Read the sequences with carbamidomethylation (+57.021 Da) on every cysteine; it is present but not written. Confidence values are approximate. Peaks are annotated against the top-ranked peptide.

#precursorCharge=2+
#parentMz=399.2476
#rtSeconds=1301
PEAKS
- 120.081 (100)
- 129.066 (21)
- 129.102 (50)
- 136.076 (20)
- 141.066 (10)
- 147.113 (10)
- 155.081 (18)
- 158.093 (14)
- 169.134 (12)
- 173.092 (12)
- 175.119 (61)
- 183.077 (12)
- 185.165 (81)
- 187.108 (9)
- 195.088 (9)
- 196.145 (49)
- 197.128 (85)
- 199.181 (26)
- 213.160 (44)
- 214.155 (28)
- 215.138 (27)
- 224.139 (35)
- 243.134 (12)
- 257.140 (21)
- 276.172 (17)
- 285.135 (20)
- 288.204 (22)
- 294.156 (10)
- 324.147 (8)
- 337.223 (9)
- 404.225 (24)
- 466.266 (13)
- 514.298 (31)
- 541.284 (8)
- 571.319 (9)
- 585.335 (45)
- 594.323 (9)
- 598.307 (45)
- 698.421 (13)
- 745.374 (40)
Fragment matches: 175.119 -> y1 +R, 288.204 -> y2 +L, 514.298 -> y4 +PE, 585.335 -> y5 +A, 698.421 -> y6 +L, 213.160 -> b2 +VL, 158.093 -> y1-NH3, 185.165 -> a2
First choice: VLAPELR
Assignment confidence: secure, 98%
Alternatives: none
PTMs: none | Cleavages seen: 5 of 6 | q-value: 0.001 | Protein's organism: Gallus gallus | Residues whose order the peaks leave open: P4-E5

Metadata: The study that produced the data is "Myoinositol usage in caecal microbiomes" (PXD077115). The sample under study is from Gallus gallus. Recorded for this sample: material: enrichment culture cell pellet from caecal digesta; treatment: 13C-labelled myo-inositol, 1 mM; dose: 1 mM; time: 8 hour incubation; medium: anaerobic minimal medium, 39 °C. Digestion enzyme: trypsin. Instrument and fragmentation method: Q Exactive HF, HCD.